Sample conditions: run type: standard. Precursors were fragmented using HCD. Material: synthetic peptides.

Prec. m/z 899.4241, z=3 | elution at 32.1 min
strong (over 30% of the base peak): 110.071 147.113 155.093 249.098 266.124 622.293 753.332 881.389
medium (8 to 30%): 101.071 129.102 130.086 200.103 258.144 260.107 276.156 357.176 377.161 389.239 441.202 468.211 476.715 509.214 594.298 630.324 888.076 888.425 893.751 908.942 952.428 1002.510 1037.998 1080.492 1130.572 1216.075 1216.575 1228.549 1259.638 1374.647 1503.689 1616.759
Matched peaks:
147.113	y1 +K
276.156	y2 +E
389.239	y3 +L
1002.510	y8
1130.572	y9 +Q
1259.638	y10 +E
630.324	y10^2
1374.647	y11 +D
1503.689	y12 +E
1616.759	y13 +L
1037.998	y17^2
1216.075	y20^2 +ENL
266.124	b2 +HQ
509.214	b4 +EN
622.293	b5 +L
753.332	b6 +M
881.389	b7 +Q
441.202	b7^2
952.428	b8 +A
476.715	b8^2
1080.492	b9 +Q
129.102	y1-H2O
130.086	y1-NH3
258.144	y2-H2O
249.098	b2-NH3
377.161	b3-H2O
468.211	b8-NH3^2
594.298	a5
893.751	parent-NH3^3
200.103	internal QA
260.107	internal MQ
357.176	internal ENL
101.071	imm Q
110.071	imm H
1216.575	y20^2 13C
Best hit: HQENLMQAQLEDEQAQREELEK (0.99)
Modified residues: none | Calculated mass: 2695.2508 Da | Error: -0.1 ppm | Matched intensity: 91% | Cleavages seen: 15 of 21 | Order taken from the database: H1-Q2, E3-N4, A15-E19